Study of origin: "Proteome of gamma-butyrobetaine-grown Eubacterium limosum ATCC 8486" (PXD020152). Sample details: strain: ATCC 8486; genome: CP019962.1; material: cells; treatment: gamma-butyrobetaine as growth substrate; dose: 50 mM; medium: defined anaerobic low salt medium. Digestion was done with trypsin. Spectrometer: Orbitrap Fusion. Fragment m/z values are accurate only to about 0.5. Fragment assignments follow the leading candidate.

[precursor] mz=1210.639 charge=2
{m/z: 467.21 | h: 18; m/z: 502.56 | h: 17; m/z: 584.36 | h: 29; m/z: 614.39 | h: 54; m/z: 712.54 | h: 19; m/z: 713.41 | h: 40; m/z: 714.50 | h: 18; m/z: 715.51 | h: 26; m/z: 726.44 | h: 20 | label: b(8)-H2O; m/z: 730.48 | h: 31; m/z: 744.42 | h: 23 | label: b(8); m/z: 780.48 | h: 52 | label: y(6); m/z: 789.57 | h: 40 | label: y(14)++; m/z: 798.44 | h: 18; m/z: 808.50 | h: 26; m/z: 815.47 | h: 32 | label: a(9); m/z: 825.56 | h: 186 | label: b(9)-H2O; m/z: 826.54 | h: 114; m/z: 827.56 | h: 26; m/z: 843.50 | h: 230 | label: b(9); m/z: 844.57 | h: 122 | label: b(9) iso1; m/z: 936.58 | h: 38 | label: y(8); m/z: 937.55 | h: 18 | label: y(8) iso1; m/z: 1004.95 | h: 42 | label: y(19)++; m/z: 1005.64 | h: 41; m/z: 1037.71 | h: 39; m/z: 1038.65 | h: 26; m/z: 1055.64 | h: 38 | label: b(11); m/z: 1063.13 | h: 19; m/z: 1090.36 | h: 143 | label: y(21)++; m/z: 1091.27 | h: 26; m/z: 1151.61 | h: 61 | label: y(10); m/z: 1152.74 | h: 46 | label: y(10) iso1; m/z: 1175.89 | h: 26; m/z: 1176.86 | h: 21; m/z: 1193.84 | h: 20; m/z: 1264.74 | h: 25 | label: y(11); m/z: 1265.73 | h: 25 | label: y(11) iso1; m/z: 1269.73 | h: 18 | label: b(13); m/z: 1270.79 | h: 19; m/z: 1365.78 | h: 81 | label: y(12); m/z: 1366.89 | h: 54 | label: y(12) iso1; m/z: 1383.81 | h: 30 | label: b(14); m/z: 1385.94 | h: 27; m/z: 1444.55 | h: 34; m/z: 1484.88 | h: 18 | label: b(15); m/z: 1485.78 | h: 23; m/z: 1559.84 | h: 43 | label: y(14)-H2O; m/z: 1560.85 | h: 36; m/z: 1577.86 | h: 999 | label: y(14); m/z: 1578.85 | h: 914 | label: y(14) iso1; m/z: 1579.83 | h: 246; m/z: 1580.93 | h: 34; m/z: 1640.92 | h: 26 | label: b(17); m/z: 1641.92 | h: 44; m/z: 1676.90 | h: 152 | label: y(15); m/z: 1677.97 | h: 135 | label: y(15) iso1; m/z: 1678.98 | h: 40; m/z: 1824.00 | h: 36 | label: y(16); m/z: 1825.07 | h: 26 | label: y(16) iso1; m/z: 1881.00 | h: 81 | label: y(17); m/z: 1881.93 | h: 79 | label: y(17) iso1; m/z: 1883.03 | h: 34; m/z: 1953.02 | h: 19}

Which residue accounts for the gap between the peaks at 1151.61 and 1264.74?
The residue matching the gap of 113.13 is leucine or isoleucine (L/I), residue mass 113.08.

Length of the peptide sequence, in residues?
23 amino acid residues.

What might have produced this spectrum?
IQGIGAGFVPDTLNTGVYDEIIK, 99%

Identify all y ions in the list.
y6, y8, y10, y11, y12, y14, y15, y16, y17, y19 and y21.